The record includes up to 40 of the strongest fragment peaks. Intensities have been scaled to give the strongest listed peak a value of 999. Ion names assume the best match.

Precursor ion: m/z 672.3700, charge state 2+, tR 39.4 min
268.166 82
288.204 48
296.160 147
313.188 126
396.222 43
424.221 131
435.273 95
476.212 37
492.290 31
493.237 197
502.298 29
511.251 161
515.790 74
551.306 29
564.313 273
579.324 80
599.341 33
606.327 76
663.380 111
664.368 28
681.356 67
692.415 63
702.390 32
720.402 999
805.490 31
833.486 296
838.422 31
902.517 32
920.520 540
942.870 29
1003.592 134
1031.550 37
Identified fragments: a3 268.166, y2 288.204, b3 296.160, int(LAQ) 313.188, a4 396.222, b4 424.221, y3 435.273, b5-H2O 493.237, b5 511.251, y9-H2O++ 515.790, y10-H2O++ 551.306, y4 564.313, b6-H2O 606.327, y5 663.380, b7 681.356, y6-H2O 702.390, y6 720.402, y7 833.486, y8-H2O 902.517, y8 920.520, y9-NH3 1031.550
Top hit: [-17.0265]-QLAQSLGVEFLR, high, 99%
Modifications: cyclisation to pyroglutamate on the N-terminus | Theoretical neutral mass: 1342.7245 Da | Matched intensity: 87% | Cleavages seen: 8 of 11 | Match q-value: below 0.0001

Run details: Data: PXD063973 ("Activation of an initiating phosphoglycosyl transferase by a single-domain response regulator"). Sample organism: Myxococcus xanthus DK 1622. Recorded for this sample: strain: DK1622 background; material: cells. Digestion protease: trypsin. Precursors were fragmented using HCD; instrument: Orbitrap Exploris 480.